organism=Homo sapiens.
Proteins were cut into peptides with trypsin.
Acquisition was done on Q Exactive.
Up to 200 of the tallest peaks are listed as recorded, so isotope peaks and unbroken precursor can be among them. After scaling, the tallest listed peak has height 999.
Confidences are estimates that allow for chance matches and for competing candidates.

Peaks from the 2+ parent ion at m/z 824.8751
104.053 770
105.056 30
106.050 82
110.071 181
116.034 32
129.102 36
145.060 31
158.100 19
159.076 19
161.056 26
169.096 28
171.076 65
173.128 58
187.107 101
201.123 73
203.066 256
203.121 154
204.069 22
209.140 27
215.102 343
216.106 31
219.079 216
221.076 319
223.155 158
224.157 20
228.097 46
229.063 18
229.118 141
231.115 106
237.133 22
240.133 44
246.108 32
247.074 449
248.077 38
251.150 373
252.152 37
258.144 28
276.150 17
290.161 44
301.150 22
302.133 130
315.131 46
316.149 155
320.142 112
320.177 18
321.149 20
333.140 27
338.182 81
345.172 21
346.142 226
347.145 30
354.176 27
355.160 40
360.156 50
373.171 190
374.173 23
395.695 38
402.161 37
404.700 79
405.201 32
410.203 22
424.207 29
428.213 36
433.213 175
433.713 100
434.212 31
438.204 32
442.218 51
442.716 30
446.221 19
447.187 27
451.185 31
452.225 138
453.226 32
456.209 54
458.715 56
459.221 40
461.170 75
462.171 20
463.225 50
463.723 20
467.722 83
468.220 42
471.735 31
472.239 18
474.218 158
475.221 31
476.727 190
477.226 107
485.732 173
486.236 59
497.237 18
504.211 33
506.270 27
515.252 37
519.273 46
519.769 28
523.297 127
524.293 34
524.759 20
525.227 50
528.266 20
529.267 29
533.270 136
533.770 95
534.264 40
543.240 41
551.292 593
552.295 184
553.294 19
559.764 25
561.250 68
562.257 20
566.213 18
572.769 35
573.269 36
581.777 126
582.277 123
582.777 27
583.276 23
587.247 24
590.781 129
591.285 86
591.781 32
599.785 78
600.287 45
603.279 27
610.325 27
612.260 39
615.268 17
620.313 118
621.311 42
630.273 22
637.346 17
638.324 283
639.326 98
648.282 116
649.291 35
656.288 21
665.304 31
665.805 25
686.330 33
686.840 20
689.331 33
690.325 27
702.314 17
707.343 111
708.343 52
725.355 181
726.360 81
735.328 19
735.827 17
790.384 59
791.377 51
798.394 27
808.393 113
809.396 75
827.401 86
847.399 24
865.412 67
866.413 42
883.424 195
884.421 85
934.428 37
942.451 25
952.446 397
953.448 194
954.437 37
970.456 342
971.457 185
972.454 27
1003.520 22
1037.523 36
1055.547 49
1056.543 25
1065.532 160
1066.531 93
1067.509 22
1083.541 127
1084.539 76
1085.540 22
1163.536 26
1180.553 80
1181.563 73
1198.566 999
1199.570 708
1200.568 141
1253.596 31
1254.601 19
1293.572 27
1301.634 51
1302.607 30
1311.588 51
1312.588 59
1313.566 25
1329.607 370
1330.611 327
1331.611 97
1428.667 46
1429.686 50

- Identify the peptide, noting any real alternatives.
  HLSNVSSTGSIDMVDS
Probability correct: 99%

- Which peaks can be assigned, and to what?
  y1 +S	106.050
y2 +D	221.076
y3 +V	320.142
y4 +M	451.185
y5 +D	566.213
b2 +HL	251.150
b3 +S	338.182
b4 +N	452.225
b5 +V	551.292
b6 +S	638.324
b7 +S	725.355
b9 +TG	883.424
b9^2	442.218
b10 +S	970.456
b10^2	485.732
b11 +I	1083.541
b12 +D	1198.566
b12^2	599.785
b13 +M	1329.607
b13^2	665.304
b14 +V	1428.667
y2-18	203.066
y3-18	302.133
b5-17	534.264
b6-18	620.313
b7-18	707.343
b8-18	808.393
b8-18^2	404.700
b9-18	865.412
b9-18^2	433.213
b10-18	952.446
b10-18^2	476.727
b11-18	1065.532
b11-18^2	533.270
b12-18	1180.553
b12-18^2	590.781
b13-17	1312.588
a2	223.155
a5	523.297
a6	610.325
a11	1055.547
internal GS	145.060
internal TG	159.076
internal VS-18	169.096
internal LS-28	173.128
internal VS	187.107
internal LS	201.123
internal MV-28	203.121
internal VD	215.102
internal DM-28	219.079
internal STG-18	228.097
internal ID	229.118
internal MV	231.115
internal GSI-18	240.133
internal STG	246.108
internal DM	247.074
internal GSI	258.144
internal SNV	301.150
internal SID	316.149
internal SSTG	333.140
internal DMV	346.142
internal IDM	360.156
internal GSID	373.171
internal SIDM	447.187
internal DMVD	461.170
immonium M	104.053
immonium H	110.071
immonium M M+1	105.056
y2-18 M+1	204.069
internal VD M+1	216.106
a2 M+1	224.157
internal DM M+1	248.077
b2 M+1	252.152
y3 M+1	321.149
internal DMV M+1	347.145
internal GSID M+1	374.173
b8-18^2 M+1	405.201
b9-18^2 M+1	433.713
b9-18^2 M+2	434.212
b9^2 M+1	442.716
b4 M+1	453.226
internal DMVD M+1	462.171
b10-18^2 M+1	477.226
b10^2 M+1	486.236
b11-18^2 M+1	533.770
b5 M+1	552.295
b5 M+2	553.294
b12-18^2 M+1	591.285
b12^2 M+1	600.287
b6-18 M+1	621.311
b6 M+1	639.326
b13^2 M+1	665.805
b7-18 M+1	708.343
b7 M+1	726.360
b8-18 M+1	809.396
b9-18 M+1	866.413
b9 M+1	884.421
b10-18 M+1	953.448
b10 M+1	971.457
b10 M+2	972.454
a11 M+1	1056.543
b11-18 M+1	1066.531
b11 M+1	1084.539
b11 M+2	1085.540
b12-18 M+1	1181.563
b12 M+1	1199.570
b12 M+2	1200.568
b13 M+1	1330.611
b13 M+2	1331.611